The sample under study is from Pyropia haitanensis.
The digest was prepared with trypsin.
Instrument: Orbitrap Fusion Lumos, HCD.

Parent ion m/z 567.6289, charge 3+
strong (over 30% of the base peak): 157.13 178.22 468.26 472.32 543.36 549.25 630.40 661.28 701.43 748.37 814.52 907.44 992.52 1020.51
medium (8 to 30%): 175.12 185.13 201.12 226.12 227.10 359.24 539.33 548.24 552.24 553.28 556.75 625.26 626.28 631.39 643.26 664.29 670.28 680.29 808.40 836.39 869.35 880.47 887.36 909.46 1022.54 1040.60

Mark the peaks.
175.12 (y1 +R), 359.24 (y3 +AI), 472.32 (y4 +L), 543.36 (y5 +A), 630.40 (y6 +S), 701.43 (y7 +A), 814.52 (y8 +L), 1040.60 (y10 +PE), 661.28 (b6), 887.36 (b8 +PE), 643.26 (b6-H2O), 869.35 (b8-H2O)

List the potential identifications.
1. VDTESEPELASALAIR (prob. 99%)

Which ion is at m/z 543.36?
The ion y5 gives the peak at m/z 543.36; it corresponds to the last 5 residues (ALAIR), charge 1+.

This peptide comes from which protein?
Uncharacterized protein (I4F81_003473, A0ACC3BSI3, Pyropia yezoensis), residues 302 to 317.

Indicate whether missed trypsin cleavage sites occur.
No missed sites.